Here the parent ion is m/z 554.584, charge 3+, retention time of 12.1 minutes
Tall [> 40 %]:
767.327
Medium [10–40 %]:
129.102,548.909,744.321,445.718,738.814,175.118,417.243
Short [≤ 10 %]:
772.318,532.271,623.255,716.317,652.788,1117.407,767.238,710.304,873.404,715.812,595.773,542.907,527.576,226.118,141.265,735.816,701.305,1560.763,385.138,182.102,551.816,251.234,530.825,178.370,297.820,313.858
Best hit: KGGS[+27.9949]GGGGGESRDDIER
How sure: 0.90
Calculated mass: 1660.7401 Da
Intensity explained: 77%
Cleavages seen: 9 of 16
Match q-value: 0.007
Species: Nitrososphaera viennensis
Fragment assignments: y16 2+ at 767.327, parent-NH3 3+ at 548.909, b16 2+ at 744.321, y7 2+ at 445.718, y15 2+ at 738.814, y1 at 175.118, y3 at 417.243, b10 at 772.318, y4 at 532.271, b14 2+ at 623.255, y13 2+ at 652.788, y14 2+ at 710.304, y7-NH3 at 873.404, y11 2+ at 595.773, b3-NH3 at 226.118, y14-H2O 2+ at 701.305

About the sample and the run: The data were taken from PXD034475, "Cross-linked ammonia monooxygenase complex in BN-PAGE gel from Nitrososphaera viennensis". The sample was taken from Nitrososphaera viennensis EN76. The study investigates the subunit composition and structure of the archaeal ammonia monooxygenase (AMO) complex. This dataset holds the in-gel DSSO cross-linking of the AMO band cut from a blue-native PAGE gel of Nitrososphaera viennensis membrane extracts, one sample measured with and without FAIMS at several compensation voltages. Proteolysis was carried out with trypsin. The spectra come from Q Exactive HF, and fragmentation was by HCD.